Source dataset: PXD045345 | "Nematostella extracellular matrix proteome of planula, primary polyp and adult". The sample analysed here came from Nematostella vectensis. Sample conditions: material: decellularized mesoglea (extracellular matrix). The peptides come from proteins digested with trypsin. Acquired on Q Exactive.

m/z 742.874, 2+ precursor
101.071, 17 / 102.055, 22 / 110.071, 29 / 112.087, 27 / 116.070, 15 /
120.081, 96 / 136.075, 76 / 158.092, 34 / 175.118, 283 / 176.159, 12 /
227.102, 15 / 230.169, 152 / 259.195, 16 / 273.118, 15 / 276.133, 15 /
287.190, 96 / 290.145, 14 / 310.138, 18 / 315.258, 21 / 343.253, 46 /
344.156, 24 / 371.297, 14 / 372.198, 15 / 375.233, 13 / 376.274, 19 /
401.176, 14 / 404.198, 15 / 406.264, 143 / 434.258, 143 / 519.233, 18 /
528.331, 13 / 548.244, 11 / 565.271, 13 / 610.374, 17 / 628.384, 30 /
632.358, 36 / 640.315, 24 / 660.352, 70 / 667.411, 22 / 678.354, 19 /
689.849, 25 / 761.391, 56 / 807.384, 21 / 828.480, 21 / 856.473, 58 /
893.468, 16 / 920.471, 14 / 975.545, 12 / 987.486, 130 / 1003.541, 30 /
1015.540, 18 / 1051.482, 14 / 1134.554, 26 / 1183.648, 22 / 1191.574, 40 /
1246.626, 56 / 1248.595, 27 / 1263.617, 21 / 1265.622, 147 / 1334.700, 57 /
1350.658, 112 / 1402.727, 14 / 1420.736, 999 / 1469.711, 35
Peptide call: (tmt)-GFPEM(ox)LFQDR (prob. 99%)
Modified residues: a TMT 6/10/11-plex tag on the N-terminus and oxidation on M5
Calculated mass: 1483.7332 Da
Bonds covered: 7 of 9
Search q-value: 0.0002
Source protein: Lysozyme (NEMVEDRAFT_v1g242983, A7S5E7)
Residues: 65-74
Organism: Nematostella vectensis
Neutral mass: 1483.733 Da
Fragment assignments:
- Imm-Q, 101.071
- Imm-E, 102.055
- Imm-R-NH3, 112.087
- Imm-F, 120.081
- y1-NH3, 158.092
- y1, 175.118
- intact tag, 230.169
- a1, 259.195
- y2-NH3, 273.118
- b1, 287.190
- y2, 290.145
- y3-NH3, 401.176
- a2, 406.264
- b2, 434.258
- y4-NH3, 548.244
- y4, 565.271
- a4, 632.358
- b4, 660.352
- y5, 678.354
- y6-CH4SO, 761.391
- b5, 807.384
- b6-CH4SO, 856.473
- b6, 920.471
- y8-CH4SO, 987.486
- b7-CH4SO, 1003.541
- y8, 1051.482
- y9-CH4SO, 1134.554
- b9-CH4SO, 1246.626